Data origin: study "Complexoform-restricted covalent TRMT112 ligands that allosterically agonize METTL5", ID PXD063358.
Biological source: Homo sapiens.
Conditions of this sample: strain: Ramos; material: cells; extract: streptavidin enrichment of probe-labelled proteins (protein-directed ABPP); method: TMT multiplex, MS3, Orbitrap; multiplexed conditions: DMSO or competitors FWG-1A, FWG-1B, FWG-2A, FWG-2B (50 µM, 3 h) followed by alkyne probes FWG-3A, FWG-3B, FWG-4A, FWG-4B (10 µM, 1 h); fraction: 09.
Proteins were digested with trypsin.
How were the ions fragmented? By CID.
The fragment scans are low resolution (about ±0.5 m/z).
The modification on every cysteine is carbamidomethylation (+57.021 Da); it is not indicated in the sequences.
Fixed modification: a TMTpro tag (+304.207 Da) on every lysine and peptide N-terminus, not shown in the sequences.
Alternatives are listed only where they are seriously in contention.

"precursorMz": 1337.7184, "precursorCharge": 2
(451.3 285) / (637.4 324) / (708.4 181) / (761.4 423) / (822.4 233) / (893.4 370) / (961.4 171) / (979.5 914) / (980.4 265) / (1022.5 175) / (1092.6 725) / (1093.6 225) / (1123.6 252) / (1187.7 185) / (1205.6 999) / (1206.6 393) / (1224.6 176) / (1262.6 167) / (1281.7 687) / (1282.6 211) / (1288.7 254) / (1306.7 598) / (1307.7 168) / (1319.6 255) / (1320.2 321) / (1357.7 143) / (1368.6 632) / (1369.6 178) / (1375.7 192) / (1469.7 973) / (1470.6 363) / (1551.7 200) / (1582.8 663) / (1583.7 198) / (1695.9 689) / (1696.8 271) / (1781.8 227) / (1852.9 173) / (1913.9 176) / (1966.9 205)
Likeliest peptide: INTQW(diox)LLTSGTTEANAWK 90%
Modified residues: dioxidation on W5
Precursor error: -1.4 ppm
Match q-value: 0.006
Precursor neutral mass: 2673.422 Da
Order taken from the database: I1-Q4
Annotated peaks: 451.3 -> y1, 637.4 -> y2, 708.4 -> y3, 822.4 -> y4, 893.4 -> y5, 1022.5 -> y6, 1123.6 -> y7, 1224.6 -> y8, 1281.7 -> y9, 1368.6 -> y10, 1469.7 -> y11, 1582.8 -> y12, 1695.9 -> y13, 1913.9 -> y14, 761.4 -> b4, 979.5 -> b5, 1092.6 -> b6, 1205.6 -> b7, 1306.7 -> b8, 1551.7 -> b11, 1781.8 -> b13, 1852.9 -> b14, 1966.9 -> b15, 961.4 -> b5-H2O, 1187.7 -> b7-H2O, 1288.7 -> b8-H2O, 1375.7 -> b9-H2O, 980.4 -> b5 M+1, 1093.6 -> b6 M+1, 1206.6 -> b7 M+1, 1282.6 -> y9 M+1, 1307.7 -> b8 M+1, 1369.6 -> y10 M+1, 1470.6 -> y11 M+1, 1583.7 -> y12 M+1, 1696.8 -> y13 M+1